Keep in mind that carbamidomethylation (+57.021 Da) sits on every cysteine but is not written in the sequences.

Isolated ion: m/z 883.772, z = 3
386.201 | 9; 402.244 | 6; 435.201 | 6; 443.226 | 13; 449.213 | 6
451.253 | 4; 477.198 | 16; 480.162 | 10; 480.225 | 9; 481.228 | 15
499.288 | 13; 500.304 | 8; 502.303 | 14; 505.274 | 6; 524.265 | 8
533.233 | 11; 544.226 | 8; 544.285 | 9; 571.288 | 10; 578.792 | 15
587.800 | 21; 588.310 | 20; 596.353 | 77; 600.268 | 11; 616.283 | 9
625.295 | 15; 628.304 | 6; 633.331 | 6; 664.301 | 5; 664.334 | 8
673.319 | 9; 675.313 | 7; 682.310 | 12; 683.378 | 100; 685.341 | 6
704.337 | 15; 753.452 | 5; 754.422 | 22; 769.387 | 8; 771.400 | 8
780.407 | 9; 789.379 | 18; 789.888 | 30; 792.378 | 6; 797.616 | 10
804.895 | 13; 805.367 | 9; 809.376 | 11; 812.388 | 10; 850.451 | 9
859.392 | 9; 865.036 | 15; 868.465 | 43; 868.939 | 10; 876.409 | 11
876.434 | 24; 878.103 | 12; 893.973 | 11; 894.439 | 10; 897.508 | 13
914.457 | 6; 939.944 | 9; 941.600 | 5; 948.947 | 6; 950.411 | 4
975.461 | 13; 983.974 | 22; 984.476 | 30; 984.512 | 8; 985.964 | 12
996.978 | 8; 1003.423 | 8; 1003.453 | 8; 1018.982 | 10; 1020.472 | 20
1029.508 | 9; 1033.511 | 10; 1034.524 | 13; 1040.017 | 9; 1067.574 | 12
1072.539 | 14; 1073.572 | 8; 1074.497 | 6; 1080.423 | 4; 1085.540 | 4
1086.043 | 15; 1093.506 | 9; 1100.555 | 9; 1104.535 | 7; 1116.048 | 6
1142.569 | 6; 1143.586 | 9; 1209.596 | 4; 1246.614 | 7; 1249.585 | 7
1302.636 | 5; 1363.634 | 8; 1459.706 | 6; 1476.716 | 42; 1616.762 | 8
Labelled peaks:
mz,ion
402.244,y(4)
596.353,y(6)
683.378,y(7)
754.422,y(8)
868.465,y(9)
1072.539,y(11)
1085.540,y(22)²⁺
1142.569,y(23)²⁺
480.225,b(4)
664.301,b(6)
792.378,b(7)
1020.472,b(9)
1249.585,b(12)
1363.634,b(13)
1476.716,b(14)
850.451,y(9)-H2O
578.792,y(12)-NH3²⁺
771.400,y(16)-NH3²⁺
984.512,y(20)-H2O²⁺
1003.453,b(9)-NH3
1074.497,b(10)-NH3
1459.706,b(14)-NH3
1616.762,b(16)-H2O
878.103,p-NH3³⁺
386.201,int. TGNL
Best candidate: FAFNPSQDLATGNLTGFNASPPVAGR - near certain, 99%
Modifications: none; Molecular formula: C118H177N33O37; Calculated monoisotopic mass: 2648.2983 Da; Intensity explained: 37%; Bonds covered: 14 of 25; Species: Caulobacter vibrioides; Neutral mass: 2648.294 Da; Termini: one end was not made by the enzyme; Residues whose order the peaks leave open: F1-F3, P5-S6, D8-L9, A10-G12, G16-F17, V23-R26

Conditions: Sample origin: Caulobacter vibrioides NA1000. Recorded for this sample: strain: NA1000; medium: PYE. enzyme=trypsin. Instrument = timsTOF Pro.